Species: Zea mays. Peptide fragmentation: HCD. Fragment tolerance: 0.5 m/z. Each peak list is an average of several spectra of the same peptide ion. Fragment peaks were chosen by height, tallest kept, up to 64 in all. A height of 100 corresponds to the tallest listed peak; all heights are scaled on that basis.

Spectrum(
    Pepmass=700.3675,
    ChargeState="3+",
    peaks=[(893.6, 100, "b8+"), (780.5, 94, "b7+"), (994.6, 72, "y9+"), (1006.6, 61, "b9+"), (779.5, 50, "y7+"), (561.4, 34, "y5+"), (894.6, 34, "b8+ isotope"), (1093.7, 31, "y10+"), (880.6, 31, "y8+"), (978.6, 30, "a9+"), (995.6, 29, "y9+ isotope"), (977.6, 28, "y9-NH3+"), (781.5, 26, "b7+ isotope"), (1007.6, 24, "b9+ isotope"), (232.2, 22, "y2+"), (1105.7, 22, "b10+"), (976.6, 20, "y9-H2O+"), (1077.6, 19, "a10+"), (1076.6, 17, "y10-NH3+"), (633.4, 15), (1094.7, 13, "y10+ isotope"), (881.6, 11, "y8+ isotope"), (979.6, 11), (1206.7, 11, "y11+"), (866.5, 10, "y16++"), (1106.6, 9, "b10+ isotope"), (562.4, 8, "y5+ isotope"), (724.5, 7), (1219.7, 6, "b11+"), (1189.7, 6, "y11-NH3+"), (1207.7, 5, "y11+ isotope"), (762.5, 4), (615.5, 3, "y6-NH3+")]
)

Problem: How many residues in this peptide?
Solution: The peptide is 19 residues long.

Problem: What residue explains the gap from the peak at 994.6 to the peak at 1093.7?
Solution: The separation is 99.1, consistent with valine (V) at residue mass 99.1.

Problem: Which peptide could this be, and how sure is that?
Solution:
1) RNPEPEGILVNTFASLEGR: confident

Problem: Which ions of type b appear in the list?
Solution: b7, b8, b9, b10 and b11.

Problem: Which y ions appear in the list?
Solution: y2, y5, y7, y8, y9, y10, y11 and y16.